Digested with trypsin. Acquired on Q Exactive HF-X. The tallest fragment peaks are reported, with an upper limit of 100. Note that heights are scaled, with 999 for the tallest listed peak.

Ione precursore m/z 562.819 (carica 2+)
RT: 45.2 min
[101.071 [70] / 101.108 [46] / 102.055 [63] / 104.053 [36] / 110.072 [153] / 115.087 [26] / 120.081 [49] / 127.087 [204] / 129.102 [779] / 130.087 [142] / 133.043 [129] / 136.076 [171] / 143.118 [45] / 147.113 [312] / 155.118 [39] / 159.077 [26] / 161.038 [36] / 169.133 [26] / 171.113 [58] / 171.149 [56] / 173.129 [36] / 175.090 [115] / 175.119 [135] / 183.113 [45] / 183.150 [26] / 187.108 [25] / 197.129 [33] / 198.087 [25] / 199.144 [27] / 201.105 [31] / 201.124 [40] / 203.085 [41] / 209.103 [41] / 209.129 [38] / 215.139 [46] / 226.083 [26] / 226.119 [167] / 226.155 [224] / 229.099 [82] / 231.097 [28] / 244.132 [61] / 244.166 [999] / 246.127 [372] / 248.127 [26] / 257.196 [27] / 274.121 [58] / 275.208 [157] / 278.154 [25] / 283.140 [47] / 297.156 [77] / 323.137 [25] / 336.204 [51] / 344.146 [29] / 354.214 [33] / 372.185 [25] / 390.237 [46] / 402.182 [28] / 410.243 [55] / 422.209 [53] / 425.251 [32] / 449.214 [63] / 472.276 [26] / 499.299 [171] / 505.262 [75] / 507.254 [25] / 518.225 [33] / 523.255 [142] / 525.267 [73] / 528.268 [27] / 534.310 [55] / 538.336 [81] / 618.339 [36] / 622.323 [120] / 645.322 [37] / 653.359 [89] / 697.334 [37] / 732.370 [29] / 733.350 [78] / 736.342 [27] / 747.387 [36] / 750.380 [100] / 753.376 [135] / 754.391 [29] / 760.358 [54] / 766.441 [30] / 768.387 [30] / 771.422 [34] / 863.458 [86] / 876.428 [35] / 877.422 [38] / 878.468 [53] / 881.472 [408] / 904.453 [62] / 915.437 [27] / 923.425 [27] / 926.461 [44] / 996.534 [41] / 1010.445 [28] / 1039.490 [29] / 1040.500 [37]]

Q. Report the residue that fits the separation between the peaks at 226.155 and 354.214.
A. Here the gap is 128.059, a match for glutamine (Q) with its residue mass of 128.059.

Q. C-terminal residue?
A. Lysine, K.

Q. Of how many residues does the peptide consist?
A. Peptide length = 10 residues.

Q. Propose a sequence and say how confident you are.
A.
- KPQAIDLDPK | 99%

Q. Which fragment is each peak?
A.
101.071: immonium Q
101.108: a1
129.102: y1-18
130.087: y1-17
147.113: y1
209.129: b2-17
226.155: b2
244.166: y2
297.156: int. PQA
336.204: b3-18
344.146: int. DLD
354.214: b3
410.243: int. PQAI
425.251: b4
472.276: y4
525.267: int. PQAID
538.336: b5
653.359: b6
754.391: y7-17
766.441: b7
771.422: y7
863.458: b8-18
881.472: b8
996.534: y9